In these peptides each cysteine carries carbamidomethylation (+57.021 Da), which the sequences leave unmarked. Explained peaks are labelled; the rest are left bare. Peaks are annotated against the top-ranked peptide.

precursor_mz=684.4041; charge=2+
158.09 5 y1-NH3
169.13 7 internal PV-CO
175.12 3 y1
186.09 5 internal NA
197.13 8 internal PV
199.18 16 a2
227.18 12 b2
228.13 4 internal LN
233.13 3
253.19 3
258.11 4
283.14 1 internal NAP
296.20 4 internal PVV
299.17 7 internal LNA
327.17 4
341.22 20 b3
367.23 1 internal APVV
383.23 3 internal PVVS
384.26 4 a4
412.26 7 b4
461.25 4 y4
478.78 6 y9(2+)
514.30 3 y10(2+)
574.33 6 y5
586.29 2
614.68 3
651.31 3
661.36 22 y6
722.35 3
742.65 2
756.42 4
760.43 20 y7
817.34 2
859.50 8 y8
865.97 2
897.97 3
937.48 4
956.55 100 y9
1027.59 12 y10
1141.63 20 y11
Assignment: LLNAPVVSITQGR - very strong
PTMs: none
Molecular formula: C60H106N18O18
Calculated monoisotopic mass: 1366.7932 Da
Precursor mass error: +0.3 ppm
Intensity explained: 89%
Backbone bonds with an ion: 9 of 12
Precursor neutral mass: 1366.794 Da
Order not fixed by the main ion series: T10-G12

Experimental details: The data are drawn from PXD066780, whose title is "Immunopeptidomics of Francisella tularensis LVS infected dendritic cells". No protease digestion was performed before the peptides were measured. Instrument = Q Exactive.